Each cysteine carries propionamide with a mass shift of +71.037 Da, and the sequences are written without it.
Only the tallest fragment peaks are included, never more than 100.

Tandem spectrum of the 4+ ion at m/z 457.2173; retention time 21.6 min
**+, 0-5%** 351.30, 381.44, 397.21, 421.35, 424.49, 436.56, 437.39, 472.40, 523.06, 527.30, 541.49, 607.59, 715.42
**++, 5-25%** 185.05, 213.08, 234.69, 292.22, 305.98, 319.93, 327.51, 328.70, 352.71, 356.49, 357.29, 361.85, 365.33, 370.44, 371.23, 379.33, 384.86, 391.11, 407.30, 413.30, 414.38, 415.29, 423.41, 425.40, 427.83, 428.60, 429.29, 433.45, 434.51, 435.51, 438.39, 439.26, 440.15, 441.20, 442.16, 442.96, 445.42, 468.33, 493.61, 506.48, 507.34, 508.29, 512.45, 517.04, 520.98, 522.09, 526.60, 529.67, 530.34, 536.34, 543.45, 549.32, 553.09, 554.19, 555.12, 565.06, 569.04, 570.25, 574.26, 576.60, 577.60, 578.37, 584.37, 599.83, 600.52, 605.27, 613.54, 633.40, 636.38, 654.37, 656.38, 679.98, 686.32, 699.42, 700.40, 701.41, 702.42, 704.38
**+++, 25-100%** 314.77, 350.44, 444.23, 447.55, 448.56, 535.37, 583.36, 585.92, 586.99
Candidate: YQHNLTGEDNADAHLK (0.99)
Elemental formula: C77H116N24O28 | Precursor error: +0.5 ppm | Intensity explained: 24% | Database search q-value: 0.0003 | Measured neutral mass: 1824.840 Da | Residues the ladder does not order: Y1-H3, N4-L5, G7-E8, H14-K16
Annotation: {"328.70": "b5++", "379.33": "b6++ or y3-H2O", "397.21": "y3", "442.16": "y8++", "468.33": "y4", "529.67": "b9++", "535.37": "y10++", "583.36": "y5", "584.37": "y5 13C", "585.92": "y11++", "654.37": "y6", "656.38": "b5", "699.42": "y13++"}

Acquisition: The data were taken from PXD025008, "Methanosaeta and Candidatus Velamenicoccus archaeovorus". Conditions of this sample: run type: fraction series; organism: Methanosaeta and Candidatus Velamenicoccus archaeovorus (enrichment culture); material: cells; medium: methanogenic medium with limonene as carbon source; extract: 10 000 S pellet (10kS cells); fraction: gel slice 10. The digest was prepared with trypsin. MS instrument: LTQ Orbitrap Velos | fragmentation: CID. Fragment m/z values are accurate only to about 0.5.